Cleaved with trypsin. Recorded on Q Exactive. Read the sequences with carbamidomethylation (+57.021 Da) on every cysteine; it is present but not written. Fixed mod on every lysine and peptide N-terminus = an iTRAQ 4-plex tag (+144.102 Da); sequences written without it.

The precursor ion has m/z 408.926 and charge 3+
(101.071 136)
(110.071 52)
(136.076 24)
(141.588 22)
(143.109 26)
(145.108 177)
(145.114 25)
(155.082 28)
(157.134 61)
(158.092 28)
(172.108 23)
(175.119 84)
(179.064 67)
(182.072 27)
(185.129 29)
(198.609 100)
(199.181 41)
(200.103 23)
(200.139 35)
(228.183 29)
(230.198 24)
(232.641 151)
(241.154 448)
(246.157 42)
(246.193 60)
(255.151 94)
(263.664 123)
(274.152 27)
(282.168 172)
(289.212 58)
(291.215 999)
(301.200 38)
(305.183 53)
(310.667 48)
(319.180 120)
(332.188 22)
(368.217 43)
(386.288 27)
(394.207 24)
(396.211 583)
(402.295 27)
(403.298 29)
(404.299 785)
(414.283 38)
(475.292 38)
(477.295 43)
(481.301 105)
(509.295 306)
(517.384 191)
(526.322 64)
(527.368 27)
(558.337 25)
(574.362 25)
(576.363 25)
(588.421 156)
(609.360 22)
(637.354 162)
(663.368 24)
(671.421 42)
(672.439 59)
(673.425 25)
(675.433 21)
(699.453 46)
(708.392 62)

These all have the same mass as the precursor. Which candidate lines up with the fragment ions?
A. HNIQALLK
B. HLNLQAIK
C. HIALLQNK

Answer: A
Matched b and y ions stand at 13 for A, 6 for B and 3 for C.

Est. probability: 99%
Peak identities:
  101.071 imm Q
  110.071 imm H
  141.588 b(1)++
  145.108 intact tag
  157.134 internal AL-CO
  172.108 internal QA-CO
  185.129 internal AL
  198.609 b(2)++
  200.103 internal QA
  255.151 b(3)++
  282.168 b(1)
  291.215 y(1)
  310.667 b(4)-NH3++
  319.180 b(4)++
  368.217 a(2)
  386.288 y(2)-H2O
  396.211 b(2)
  404.299 y(2)
  481.301 a(3)
  509.295 b(3)
  517.384 y(3)
  588.421 y(4)
  609.360 a(4)
  637.354 b(4)
  699.453 y(5)-NH3
  708.392 b(5)